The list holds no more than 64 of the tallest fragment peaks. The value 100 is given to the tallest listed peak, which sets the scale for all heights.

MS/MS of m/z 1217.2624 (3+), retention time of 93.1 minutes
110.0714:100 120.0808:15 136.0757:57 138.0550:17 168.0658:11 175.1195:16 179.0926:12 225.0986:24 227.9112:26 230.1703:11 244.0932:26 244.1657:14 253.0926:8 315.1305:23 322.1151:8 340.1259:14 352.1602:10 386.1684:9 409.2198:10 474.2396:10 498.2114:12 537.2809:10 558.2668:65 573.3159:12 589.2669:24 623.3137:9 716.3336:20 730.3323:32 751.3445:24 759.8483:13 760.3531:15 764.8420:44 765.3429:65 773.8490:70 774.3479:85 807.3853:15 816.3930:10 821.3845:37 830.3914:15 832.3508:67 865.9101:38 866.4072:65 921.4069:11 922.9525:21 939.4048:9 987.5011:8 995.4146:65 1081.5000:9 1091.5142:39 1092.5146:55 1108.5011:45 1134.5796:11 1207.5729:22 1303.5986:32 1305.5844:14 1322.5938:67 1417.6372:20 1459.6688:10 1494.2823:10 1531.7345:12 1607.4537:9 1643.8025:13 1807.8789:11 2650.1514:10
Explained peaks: 175.12 y1+ | 558.27 y4+ | 774.35 y6+ | 921.41 y7+ | 1091.51 y9+ | 1303.60 y11+ | 1417.64 y12+ | 1643.80 y14+ | 474.24 b2+ | 589.27 b3+ | 832.35 b5+ | 995.41 b6+ | 1108.50 b7+ | 1207.57 b8+ | 1322.59 b9+ | 1459.67 b10+ | 730.33 b10++ | 773.85 b11++ | 830.39 b12++ | 865.91 b13++ | 987.50 y17-NH3++ | 1305.58 b9-NH3+ | 764.84 b11-H2O++ | 765.34 b11-NH3++ | 821.38 b12-H2O++ | 225.10 int. HS | 244.09 int. DQ | 253.09 int. DH | 322.12 int. DHS-H2O | 340.13 int. DHS | 352.16 int. VDH | 409.22 int. HSIA | 110.07 immonium H | 120.08 immonium F | 136.08 immonium Y | 230.17 whole tag | 866.41 b13++ isotope
Peptide: [TMT6plex]-DEDQDYIVDHSIAIYLLNPDGLFTDYYGR, 0.90
Mods: a TMT 6/10/11-plex tag on the N-terminus
Formula: C163[13C]4H242N37[15N]O54
Monoisotopic mass: 3648.7463 Da
Bond coverage: 19 of 28
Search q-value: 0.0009
Protein match: Protein SCO2 homolog, mitochondrial (SCO2, O43819)
Location: 215-243
Precursor neutral mass: 3648.765 Da

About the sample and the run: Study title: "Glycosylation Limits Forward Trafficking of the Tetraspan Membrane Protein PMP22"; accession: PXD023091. Sampled organism(s): Homo sapiens. Conditions of this sample: strain: HEK293; material: cell lysate; treatment: anti-myc co-immunoprecipitation (PMP22 bait); extract: anti-myc immunoprecipitate; method: TMT 6-plex, MudPIT LC-MS/MS. The digest was prepared with trypsin. Fragmentation type: HCD.